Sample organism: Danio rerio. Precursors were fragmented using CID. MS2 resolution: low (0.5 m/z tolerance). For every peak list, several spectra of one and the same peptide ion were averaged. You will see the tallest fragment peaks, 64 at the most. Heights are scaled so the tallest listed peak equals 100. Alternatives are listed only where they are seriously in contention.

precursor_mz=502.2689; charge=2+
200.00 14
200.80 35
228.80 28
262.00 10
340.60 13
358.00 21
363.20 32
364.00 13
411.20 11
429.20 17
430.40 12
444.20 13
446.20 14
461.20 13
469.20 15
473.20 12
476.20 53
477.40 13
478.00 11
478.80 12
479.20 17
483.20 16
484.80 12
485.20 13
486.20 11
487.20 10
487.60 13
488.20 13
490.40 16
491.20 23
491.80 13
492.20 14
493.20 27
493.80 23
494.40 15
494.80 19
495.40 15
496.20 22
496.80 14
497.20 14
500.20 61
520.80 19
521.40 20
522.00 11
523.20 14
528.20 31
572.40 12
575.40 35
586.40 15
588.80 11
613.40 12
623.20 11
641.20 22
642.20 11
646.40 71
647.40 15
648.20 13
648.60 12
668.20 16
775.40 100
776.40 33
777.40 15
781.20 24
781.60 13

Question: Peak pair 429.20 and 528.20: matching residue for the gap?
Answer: Taking the difference yields 99.00, in agreement with valine (V), residue mass 99.07.

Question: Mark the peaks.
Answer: 775.40: y7 | 646.40: y6 | 476.20: y4 | 575.40: y5 | 776.40: y7 M+1 | 363.20: y3 | 528.20: b5 | 493.20: prec-H2O++ | 641.20: b6 | 358.00: b3 | 429.20: b4 | 647.40: y6 M+1 | 477.40: y4 M+1 | 411.20: b4-H2O | 642.20: b6 M+1 | 262.00: y2

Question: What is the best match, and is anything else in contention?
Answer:
1. DLEAVITDK: near certain, 99%

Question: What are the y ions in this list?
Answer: y2, y3, y4, y5, y6 and y7.

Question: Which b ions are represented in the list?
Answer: b3, b4, b5 and b6.

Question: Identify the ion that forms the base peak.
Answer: The ion y7 gives the peak at m/z 775.40; it corresponds to the last 7 residues (EAVITDK), charge 1+.